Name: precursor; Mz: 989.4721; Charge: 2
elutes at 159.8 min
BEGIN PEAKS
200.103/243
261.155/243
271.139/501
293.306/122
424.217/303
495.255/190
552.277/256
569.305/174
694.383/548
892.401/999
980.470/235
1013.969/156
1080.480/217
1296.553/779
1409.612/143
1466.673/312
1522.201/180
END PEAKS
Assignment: QAALGAGLSESTPC[Carbamidomethyl]C[Carbamidomethyl]TINK
Probability correct: 0.90
Mods: carbamidomethylation on C14 and carbamidomethylation on C15
Calculated monoisotopic mass: 1976.9296 Da
Error: +0.0 ppm
Explained intensity: 80%
Cleavages seen: 8 of 18
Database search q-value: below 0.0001
Neutral mass: 1976.930 Da
Peak identities: b2 200.103 | y2 261.155 | b3 271.139 | b5-NH3 424.217 | b6-NH3 495.255 | b7-NH3 552.277 | b7 569.305 | y7 892.401 | parent-H2O 2+ 980.470 | y9 1080.480 | y11 1296.553 | y13 1466.673

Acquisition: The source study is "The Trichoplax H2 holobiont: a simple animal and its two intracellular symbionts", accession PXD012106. The sample comes from Trichoplax sp. H2. Sample conditions: material: whole animals. Digested with trypsin. Instrument and fragmentation method: Q Exactive, HCD.